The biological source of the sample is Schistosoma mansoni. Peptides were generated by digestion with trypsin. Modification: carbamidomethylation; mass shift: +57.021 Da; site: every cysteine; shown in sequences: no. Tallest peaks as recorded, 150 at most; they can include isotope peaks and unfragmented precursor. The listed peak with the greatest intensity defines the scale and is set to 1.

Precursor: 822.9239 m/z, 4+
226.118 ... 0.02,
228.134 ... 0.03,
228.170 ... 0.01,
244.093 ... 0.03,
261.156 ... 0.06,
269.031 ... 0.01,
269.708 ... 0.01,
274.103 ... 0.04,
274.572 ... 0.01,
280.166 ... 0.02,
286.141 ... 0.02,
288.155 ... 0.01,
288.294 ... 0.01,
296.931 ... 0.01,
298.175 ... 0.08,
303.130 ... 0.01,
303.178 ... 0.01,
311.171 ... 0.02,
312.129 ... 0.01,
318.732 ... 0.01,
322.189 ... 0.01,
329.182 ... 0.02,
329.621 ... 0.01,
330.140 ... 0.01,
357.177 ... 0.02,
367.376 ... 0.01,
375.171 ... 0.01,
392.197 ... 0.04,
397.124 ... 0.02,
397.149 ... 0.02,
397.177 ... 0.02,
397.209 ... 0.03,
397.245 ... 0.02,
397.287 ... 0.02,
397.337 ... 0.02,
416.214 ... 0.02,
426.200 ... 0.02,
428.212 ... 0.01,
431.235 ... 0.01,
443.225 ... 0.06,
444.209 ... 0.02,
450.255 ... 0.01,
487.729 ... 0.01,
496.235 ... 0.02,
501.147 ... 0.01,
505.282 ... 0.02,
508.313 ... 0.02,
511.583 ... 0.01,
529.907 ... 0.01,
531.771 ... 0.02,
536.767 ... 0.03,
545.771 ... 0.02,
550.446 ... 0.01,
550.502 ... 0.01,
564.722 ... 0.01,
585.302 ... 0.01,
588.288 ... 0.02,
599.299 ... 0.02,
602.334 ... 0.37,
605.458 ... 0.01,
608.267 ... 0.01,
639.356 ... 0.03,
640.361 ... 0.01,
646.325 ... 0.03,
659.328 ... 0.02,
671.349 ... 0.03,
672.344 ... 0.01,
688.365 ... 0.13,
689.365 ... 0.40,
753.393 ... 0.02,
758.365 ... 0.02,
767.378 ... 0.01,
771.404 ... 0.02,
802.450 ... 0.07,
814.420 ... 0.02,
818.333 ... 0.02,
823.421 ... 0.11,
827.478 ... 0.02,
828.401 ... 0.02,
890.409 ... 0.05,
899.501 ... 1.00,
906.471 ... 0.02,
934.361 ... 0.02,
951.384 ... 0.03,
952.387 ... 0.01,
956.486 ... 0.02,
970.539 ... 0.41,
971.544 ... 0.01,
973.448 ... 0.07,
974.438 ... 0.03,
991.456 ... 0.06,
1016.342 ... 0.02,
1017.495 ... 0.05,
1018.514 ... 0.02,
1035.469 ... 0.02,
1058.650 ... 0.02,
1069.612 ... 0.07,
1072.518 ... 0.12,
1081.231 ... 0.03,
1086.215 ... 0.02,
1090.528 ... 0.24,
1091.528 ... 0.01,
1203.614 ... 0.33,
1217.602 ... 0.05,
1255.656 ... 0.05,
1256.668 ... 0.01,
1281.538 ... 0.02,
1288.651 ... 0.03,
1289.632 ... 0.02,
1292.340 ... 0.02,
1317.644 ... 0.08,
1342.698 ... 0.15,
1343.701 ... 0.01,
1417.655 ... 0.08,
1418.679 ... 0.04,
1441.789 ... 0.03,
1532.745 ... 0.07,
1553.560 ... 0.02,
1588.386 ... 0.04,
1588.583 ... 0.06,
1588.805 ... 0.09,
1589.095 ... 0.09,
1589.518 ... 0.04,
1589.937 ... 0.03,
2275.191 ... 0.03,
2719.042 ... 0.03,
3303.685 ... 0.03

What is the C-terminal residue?
K = lysine.

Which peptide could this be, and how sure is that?
AHIEHSTNTVINTNITTVSGEVAPISPLMNK - 0.90

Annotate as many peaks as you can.
899.501: y8 | 970.539: y9 | 689.365: y6 | 602.334: y5 | 1203.614: b11 | 1090.528: b10 | 1342.698: y13 | 1072.518: b10-H2O | 1317.644: b12 | 298.175: int PIS | 1069.612: y10 | 1532.745: b14 | 973.448: b9-H2O | 802.450: y7 | 991.456: b9 | 443.225: int INTN | 261.156: y2 | 1255.656: y12 | 890.409: b8 | 392.197: y3 | 274.103: int SGE | 1418.679: b13 | 536.767: b10-H2O++ | 397.209: int EVAP | 671.349: y6-H2O | 639.356: int PISPLM | 228.134: int IN | 1441.789: y14 | 974.438: b9-NH3 | 329.182: int INT | 588.288: b5 | 496.235: b9++ | 505.282: y4 | 286.141: int GEV | 280.166: int PIS-H2O | 311.171: int INT-H2O | 357.177: int GEVA | 508.313: int PISPL | 659.328: b12++ | 814.420: b15-H2O++ | 545.771: b10++ | 758.365: b7-H2O | 226.118: b4++ | 416.214: int TNTV | 450.255: y8++ | 511.583: b14+++ | 585.302: y5-NH3 | 375.171: y3-NH3 | 322.189: b3 | 640.361: int PISPLM iso1 | 330.140: int NTN | 312.129: int NTN-H2O | 303.130: int STN | 288.155: int TVS | 971.544: y9 iso1 | 1256.668: y12 iso1 | 487.729: b9-NH3++ | 1343.701: y13 iso1 | 1091.528: b10 iso1

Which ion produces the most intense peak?
You are looking at y8 at m/z 899.501, which corresponds to the last 8 residues (PISPLMNK), charge 1+.

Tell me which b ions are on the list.
b3, b4, b5, b8, b9, b10, b11, b12, b13 and b14.

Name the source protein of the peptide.
Arp2/3 complex 34 kDa subunit (G4VMP1), residues 283 to 313.